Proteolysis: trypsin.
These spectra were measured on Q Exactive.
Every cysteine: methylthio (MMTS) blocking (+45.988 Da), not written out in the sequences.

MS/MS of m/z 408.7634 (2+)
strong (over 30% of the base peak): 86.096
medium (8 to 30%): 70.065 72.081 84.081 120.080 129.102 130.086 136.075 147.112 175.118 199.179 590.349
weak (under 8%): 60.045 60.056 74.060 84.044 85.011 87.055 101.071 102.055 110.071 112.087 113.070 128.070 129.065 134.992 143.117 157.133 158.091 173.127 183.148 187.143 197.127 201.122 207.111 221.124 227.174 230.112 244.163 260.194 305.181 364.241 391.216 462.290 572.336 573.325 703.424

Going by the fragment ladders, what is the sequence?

The precursor ion at m/z 408.7634 carries charge 2+, so its neutral mass is 815.512 Da.

In the y series, reading runs from the C-terminus and begins at water plus a proton (19.018):
y1 147.112: +128.094 = K
y2 260.194: +113.082 = L/I
y4 462.290: +202.096 = a gap that fits A + M, or T + T (order open)
y5 590.349: +128.059 = Q
y6 703.424: +113.075 = L/I
Taking the last y ion from MH+ leaves 113.10 = L/I

What the steps support is LLQ<gap 202.096>LK; they leave the rest open. Mass does not tell L from I, so L stands for either.

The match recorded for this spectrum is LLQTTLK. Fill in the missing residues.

TT accounts for the 202.096 gap (calc. 202.095).
Total: 815.512 Da calculated, 815.512 Da from the precursor.

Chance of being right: 90%
Next best: ILQTTIK - 5%
Peak identities, assuming the first: 74.060: immonium T, 84.044: immonium Q-NH3, 84.081: immonium K-NH3, 86.096: immonium L/I, 101.071: immonium Q, 129.102: y1-H2O, 130.086: y1-NH3, 147.112: y1, 199.179: a2, 227.174: b2, 230.112: int. QT, 260.194: y2, 462.290: y4, 572.336: y5-H2O, 573.325: y5-NH3, 590.349: y5, 703.424: y6